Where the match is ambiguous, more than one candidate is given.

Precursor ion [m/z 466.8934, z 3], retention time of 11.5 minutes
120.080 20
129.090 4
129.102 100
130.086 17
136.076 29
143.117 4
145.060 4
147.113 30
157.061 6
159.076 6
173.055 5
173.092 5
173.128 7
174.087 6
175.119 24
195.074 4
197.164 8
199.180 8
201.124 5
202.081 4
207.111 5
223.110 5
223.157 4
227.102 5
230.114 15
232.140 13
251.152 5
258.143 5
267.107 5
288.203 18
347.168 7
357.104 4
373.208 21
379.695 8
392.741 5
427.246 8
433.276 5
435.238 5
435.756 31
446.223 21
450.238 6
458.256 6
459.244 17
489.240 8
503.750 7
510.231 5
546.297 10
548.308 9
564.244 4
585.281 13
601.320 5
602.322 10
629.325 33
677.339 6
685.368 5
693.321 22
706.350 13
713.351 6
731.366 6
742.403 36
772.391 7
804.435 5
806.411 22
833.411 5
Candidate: TQYSFSHDASKK
Assignment confidence: 0.99
Intensity explained: 34%; Precursor neutral mass: 1397.658 Da; Order not fixed by the main ion series: T1-Q2, S4-F5, A9-K11
Annotation: imm(F) at 120.080 | y1-H2O at 129.102 | y1-NH3 at 130.086 | imm(Y) at 136.076 | y1 at 147.113 | b2 at 230.114 | y4 at 433.276 | y9^2 at 503.750 | y5 at 548.308 | y10^2 at 585.281 | y6 at 685.368 | y7 at 772.391

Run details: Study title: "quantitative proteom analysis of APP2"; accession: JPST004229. Species: Arabidopsis thaliana. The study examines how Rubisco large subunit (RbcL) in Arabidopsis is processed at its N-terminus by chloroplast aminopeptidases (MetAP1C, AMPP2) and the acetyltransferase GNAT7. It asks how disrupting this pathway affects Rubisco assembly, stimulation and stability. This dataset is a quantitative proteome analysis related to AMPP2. Enzymatic digestion was performed using trypsin. Precursors were fragmented using HCD; instrument: Orbitrap Exploris 480.